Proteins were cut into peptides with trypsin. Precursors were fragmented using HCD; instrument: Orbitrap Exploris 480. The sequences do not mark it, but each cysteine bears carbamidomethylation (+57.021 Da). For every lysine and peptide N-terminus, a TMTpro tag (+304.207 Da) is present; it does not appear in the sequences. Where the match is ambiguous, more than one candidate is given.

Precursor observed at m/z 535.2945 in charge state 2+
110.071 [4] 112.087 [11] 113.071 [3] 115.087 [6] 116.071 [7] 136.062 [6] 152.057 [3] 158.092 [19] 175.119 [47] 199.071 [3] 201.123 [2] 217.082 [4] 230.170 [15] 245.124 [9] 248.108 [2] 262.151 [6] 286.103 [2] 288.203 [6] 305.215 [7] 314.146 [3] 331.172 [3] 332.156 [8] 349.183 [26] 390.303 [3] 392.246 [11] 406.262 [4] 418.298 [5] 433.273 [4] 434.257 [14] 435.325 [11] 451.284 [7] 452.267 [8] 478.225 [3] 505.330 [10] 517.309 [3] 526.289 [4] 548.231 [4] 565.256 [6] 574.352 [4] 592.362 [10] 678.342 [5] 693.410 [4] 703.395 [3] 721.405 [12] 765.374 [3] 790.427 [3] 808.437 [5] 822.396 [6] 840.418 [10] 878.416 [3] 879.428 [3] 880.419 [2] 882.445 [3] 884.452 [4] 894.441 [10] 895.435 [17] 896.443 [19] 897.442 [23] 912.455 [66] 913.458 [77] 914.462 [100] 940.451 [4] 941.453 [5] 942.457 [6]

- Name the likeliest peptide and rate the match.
  SISESSR
Estimated probability: 0.99
Alternative assignments: none

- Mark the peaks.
  175.12 is y1+, 262.15 is y2+, 349.18 is y3+, 478.23 is y4+, 565.26 is y5+, 678.34 is y6+, 392.25 is b1+, 505.33 is b2+, 592.36 is b3+, 721.41 is b4+, 808.44 is b5+, 158.09 is y1-NH3+, 245.12 is y2-NH3+, 331.17 is y3-H2O+, 332.16 is y3-NH3+, 548.23 is y5-NH3+, 574.35 is b3-H2O+, 703.40 is b4-H2O+, 790.43 is b5-H2O+, 693.41 is a4+, 526.29 is parent-H2O++, 112.09 is Imm-R-NH3, 305.22 is tag ion

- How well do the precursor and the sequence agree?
  By calculation the m/z is 535.2941, which means an error of +0.8 ppm.

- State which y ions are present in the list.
  y1, y2, y3, y4, y5 and y6.